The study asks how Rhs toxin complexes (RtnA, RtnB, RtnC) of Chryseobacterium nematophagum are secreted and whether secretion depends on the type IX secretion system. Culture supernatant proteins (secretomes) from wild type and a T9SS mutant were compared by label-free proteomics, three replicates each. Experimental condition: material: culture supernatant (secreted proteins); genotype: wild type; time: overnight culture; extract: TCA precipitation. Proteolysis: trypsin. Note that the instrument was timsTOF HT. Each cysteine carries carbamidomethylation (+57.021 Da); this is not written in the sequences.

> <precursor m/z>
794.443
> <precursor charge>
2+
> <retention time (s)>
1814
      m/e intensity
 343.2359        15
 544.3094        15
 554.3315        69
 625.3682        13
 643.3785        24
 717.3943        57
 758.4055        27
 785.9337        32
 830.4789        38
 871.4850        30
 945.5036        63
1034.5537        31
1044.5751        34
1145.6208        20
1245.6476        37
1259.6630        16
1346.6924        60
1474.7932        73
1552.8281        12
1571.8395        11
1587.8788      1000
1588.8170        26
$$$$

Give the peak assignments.
- 343.2359: y3
- 554.3315: y5
- 717.3943: y6
- 830.4789: y7
- 945.5036: y8
- 1044.5751: y9
- 1145.6208: y10
- 1259.6630: y11
- 1346.6924: y12
- 1474.7932: y13
- 544.3094: b5
- 643.3785: b6
- 758.4055: b7
- 871.4850: b8
- 1034.5537: b9
- 1245.6476: b11
- 625.3682: b6-H2O
- 785.9337: p-NH3^2+
- 1587.8788: p

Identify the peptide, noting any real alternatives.
LKSNTVDIYPNPVK
Match confidence: secure

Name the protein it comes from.
T9SS C-terminal target domain-containing protein (D1632_13705, A0A3M7L7R4), residues 187 to 200.

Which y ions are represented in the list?
y3, y5, y6, y7, y8, y9, y10, y11, y12 and y13.

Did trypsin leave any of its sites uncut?
Count: 1. Location: after K2.

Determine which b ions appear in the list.
b5, b6, b7, b8, b9 and b11.